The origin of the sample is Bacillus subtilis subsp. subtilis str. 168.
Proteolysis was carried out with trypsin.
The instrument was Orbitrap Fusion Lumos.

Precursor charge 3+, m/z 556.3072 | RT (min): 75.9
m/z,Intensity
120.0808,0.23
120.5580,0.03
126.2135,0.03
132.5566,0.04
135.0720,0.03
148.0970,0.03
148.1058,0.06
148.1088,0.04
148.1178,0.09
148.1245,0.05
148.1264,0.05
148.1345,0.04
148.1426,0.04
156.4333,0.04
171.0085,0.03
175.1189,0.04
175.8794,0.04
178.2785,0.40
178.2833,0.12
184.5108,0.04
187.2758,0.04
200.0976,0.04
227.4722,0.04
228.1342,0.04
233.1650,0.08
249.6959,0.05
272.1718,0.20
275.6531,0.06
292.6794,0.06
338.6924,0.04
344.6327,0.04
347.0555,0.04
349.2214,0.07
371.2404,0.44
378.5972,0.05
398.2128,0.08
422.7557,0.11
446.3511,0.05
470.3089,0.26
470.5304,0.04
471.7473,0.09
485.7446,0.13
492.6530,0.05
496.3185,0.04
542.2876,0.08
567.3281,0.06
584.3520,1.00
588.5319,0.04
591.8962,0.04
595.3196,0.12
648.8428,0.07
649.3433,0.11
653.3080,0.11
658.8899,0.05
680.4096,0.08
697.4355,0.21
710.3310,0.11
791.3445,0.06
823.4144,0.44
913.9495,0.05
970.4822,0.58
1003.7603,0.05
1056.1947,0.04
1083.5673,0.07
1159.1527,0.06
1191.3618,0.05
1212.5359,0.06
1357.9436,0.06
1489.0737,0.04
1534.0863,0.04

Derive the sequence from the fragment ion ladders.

The precursor at m/z 556.3072, charge 3+, has a neutral mass of 1665.900 Da.

y series, C-terminal end first, starting from the mass of water plus a proton (19.018):
y1 175.1189: +156.1011 = R
y2 272.1718: +97.0529 = P
y3 371.2404: +99.0686 = V
y4 470.3089: +99.0685 = V
y5 584.3520: +114.0431 = N
y6 697.4355: +113.0835 = L/I
MH+ minus the last y ion: 969.47 = residues left unassigned

Reading from the N-terminal end, the b series starts at a proton (1.007):
b 653.3080: +652.3007 = residues left unassigned
b 710.3310: +57.0230 = G
b 823.4144: +113.0834 = L/I
b 970.4822: +147.0678 = F
b 1083.5673: +113.0851 = L/I

These steps get as far as {652.3007}GLFLNVVPR, leaving the gaps open. Leu and Ile weigh the same, so both are written L.

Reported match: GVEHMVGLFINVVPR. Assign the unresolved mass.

The gap of 652.3007 is GVEHMV, calculated 652.300.
Peptide mass: 1665.902 Da (calculated).

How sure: 99%
Marked peaks:
immonium F 120.0808
y1 175.1189
int. IN 228.1342
y2 272.1718
y5²⁺ 292.6794
y6²⁺ 349.2214
y3 371.2404
y7²⁺ 422.7557
y4 470.3089
b9²⁺ 485.7446
b10²⁺ 542.2876
y5-NH3 567.3281
y5 584.3520
b12²⁺ 648.8428
b12²⁺ iso1 649.3433
b6 653.3080
y6-NH3 680.4096
y6 697.4355
b7 710.3310
b8 823.4144
b9 970.4822
b10 1083.5673